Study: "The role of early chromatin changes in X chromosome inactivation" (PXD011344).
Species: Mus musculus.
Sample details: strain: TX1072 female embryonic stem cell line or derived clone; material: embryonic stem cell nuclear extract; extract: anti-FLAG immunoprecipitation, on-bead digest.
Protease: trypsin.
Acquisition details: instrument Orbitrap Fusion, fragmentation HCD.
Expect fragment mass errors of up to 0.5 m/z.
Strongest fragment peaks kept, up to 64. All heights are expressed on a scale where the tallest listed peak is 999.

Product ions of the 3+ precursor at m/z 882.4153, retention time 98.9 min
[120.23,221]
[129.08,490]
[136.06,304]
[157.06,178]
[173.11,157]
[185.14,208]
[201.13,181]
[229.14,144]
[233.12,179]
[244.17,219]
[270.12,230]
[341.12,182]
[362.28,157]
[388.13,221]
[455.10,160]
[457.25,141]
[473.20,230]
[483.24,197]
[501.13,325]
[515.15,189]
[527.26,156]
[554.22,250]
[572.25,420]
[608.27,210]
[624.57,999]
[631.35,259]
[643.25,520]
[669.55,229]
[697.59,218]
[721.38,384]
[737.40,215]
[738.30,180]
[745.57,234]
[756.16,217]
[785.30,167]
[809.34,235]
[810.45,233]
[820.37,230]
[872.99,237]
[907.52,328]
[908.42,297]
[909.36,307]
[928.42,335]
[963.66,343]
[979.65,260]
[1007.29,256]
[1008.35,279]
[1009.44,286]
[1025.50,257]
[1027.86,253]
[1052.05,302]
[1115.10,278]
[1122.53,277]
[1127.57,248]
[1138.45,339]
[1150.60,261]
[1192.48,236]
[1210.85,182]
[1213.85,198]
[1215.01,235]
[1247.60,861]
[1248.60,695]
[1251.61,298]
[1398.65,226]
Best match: MKTTMDLMEGLFPGDASVLMDSGAK
Match probability: 90%
Runners-up: none in contention
Modified residues: none | Theoretical neutral mass: 2644.2257 Da | Mass error: -0.6 ppm | Explained intensity: 36% | Cleavages seen: 10 of 24 | Observed mass: 2644.224 Da
Identified fragments: y4 = 362.28, y6 +MD = 608.27, y7 +L = 721.38, y8 +V = 820.37, y9 +S = 907.52, y12 +GDA = 1150.60, y13 +P = 1247.60, y13^2 = 624.57, b10 = 1138.45, b11 +L = 1251.61, b12 +F = 1398.65, b23^2 = 1215.01, y1-18 = 129.08, y2-17 = 201.13, y15-18^2 = 745.57, imm. F = 120.23, y13+i = 1248.60